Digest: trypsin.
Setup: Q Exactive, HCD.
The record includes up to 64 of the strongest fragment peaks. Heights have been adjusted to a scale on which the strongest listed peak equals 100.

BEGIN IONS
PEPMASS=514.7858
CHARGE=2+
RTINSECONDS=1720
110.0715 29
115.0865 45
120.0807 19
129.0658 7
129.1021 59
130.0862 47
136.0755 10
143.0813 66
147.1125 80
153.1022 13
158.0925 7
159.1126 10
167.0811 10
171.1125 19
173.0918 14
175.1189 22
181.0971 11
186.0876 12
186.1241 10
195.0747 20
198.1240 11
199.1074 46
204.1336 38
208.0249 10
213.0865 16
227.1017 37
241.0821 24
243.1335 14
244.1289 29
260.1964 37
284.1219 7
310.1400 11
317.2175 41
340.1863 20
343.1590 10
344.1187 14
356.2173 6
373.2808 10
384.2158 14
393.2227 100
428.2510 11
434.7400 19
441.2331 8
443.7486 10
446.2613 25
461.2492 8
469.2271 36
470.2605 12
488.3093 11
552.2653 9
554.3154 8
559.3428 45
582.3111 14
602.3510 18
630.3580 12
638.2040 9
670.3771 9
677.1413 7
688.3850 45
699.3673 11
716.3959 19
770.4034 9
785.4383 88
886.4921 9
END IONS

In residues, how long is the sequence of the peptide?
10 residues.

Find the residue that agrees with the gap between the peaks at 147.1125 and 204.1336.
The difference is 57.0211, which corresponds to glycine (G), residue mass 57.0215.

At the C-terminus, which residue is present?
K (lysine).

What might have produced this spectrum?
  AATPELELGK (very strong, 99%)

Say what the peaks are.
147.1125  y1
204.1336  y2
317.2175  y3
446.2613  y4
559.3428  y5
688.3850  y6
785.4383  y7
393.2227  y7^2
886.4921  y8
443.7486  y8^2
143.0813  b2
244.1289  b3
129.1021  y1-18
130.0862  y1-17
186.1241  y2-18
428.2510  y4-18
670.3771  y6-18
384.2158  y7-18^2
434.7400  y8-18^2
470.2605  y9-18^2
115.0865  a2
171.1125  int(LG)
173.0918  int(AT)
181.0971  int(TP-18)
199.1074  int(TP)
227.1017  int(PE)
243.1335  int(EL)
340.1863  int(PEL)
356.2173  int(LEL)
441.2331  int(TPEL)
469.2271  int(PELE)
582.3111  int(PELEL)

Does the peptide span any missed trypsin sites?
None present.

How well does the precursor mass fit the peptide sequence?
That is an error of +2.0 ppm, since the calculated m/z is 514.7848.

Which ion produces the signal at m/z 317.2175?
For m/z 317.2175, the assignment is y3: the last 3 residues (LGK), charge 1+.

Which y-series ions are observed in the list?
y1, y2, y3, y4, y5, y6, y7 and y8.